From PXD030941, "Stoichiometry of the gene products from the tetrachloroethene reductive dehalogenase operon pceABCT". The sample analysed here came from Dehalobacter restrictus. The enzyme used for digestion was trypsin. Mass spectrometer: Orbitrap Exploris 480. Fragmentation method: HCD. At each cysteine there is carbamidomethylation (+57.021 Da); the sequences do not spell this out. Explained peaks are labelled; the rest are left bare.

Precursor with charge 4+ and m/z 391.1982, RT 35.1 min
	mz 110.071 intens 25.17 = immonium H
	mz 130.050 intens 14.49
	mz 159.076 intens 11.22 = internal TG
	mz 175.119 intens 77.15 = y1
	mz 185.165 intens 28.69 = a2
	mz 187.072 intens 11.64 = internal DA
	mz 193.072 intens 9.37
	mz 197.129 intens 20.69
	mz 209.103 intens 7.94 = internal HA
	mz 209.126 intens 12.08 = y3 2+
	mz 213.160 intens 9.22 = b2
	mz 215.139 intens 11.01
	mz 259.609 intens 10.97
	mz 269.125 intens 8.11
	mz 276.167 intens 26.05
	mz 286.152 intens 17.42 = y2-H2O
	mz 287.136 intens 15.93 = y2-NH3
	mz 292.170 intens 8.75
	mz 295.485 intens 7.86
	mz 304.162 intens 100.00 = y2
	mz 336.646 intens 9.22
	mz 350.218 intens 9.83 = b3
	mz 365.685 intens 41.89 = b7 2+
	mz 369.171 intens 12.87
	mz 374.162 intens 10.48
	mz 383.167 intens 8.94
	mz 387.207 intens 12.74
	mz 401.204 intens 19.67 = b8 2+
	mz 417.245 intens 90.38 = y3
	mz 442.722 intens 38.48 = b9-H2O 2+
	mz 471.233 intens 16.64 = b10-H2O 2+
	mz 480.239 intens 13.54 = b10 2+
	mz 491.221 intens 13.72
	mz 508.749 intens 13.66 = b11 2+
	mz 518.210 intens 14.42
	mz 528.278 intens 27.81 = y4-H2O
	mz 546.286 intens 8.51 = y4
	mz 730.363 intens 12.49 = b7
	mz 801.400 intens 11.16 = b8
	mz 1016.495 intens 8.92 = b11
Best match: VLHAHGDATGGEIER
Certainty: 0.99
Not ruled out: n/a
Modifications: none
Explained intensity: 76%
Bonds covered: 9 of 14
From protein: L-aspartate oxidase (nadB, A0A857DDT2)
Taxon: Dehalobacter restrictus
Observed mass: 1560.764 Da